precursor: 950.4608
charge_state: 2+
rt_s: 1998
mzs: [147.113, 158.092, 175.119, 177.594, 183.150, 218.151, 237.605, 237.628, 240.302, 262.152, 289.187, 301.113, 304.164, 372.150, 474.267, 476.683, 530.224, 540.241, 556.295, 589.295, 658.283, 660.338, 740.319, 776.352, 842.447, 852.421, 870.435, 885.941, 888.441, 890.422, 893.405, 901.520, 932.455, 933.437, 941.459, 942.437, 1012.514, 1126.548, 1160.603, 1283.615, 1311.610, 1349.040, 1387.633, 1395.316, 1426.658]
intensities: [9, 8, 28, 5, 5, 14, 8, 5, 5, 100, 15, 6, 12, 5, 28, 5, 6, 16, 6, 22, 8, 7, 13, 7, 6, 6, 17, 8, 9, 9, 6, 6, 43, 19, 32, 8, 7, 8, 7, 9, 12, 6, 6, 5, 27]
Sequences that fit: {"EERDQVLAANNAN[+0.9840]GQAAK": 0.99}
Chemical formula: C76H126N26O31 | Calculated monoisotopic mass: 1898.9082 Da | Mass error: -0.6 ppm | Matched intensity: 43% | Bond coverage: 13 of 17 | Protein match: Probable V-type proton ATPase subunit H 2 (vha-15, Q22494) | Protein's organism: Caenorhabditis elegans | Neutral mass: 1898.907 Da
Annotation: 147.113 = y1; 218.151 = y2; 289.187 = y3; 474.267 = y5; 589.295 = y6; 660.338 = y7; 885.941 = y17²⁺; 530.224 = b4; 658.283 = b5; 870.435 = b7; 941.459 = b8; 1012.514 = b9; 1126.548 = b10; 1311.610 = b12; 1426.658 = b13; 942.437 = y10-NH3; 740.319 = b6-NH3; 852.421 = b7-H2O; 301.113 = internal NAN[+0.9840]; 372.150 = internal AN[+0.9840]GQ

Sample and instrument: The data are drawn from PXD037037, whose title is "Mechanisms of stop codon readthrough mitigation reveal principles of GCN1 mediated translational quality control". Organisms in this study: Caenorhabditis elegans and Homo sapiens. Protease used: trypsin. Setup: Q Exactive HF, HCD.